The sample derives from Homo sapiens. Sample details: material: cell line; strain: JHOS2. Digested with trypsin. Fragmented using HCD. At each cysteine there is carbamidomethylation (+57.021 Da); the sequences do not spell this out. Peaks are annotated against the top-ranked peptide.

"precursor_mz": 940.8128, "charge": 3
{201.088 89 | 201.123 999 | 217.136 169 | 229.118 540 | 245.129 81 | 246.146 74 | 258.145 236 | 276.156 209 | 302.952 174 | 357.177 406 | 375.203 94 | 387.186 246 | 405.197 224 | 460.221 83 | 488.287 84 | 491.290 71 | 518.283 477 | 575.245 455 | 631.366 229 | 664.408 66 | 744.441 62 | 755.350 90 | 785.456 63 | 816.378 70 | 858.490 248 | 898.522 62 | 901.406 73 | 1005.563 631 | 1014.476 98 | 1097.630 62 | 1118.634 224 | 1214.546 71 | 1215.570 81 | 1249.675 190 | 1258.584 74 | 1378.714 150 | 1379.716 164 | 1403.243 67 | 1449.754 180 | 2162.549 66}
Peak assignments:
276.156,y2+
405.197,y3+
518.283,y4+
631.366,y5+
744.441,y6+
858.490,y7+
1005.563,y8+
1118.634,y9+
1249.675,y10+
1378.714,y11+
1449.754,y12+
229.118,b2+
357.177,b3+
816.378,b7+
258.145,y2-H2O+
387.186,y3-H2O+
201.123,a2+
201.088,int(AE)
245.129,int(PF)
375.203,int(IFN)
460.221,int(QPFS)
488.287,int(IFNL)
575.245,int(PFSQD)
1379.716,y11+ 13C
Suggested sequence: DIQPFSQDPTQLAEMIFNLLLEEK with an M+1 precursor
Estimated probability: 90%
Close rivals: none close
Intensity explained: 82%
Species: Homo sapiens
Order not shown by the fragments: D1-I2, P4-Q7, D8-L12, E23-K24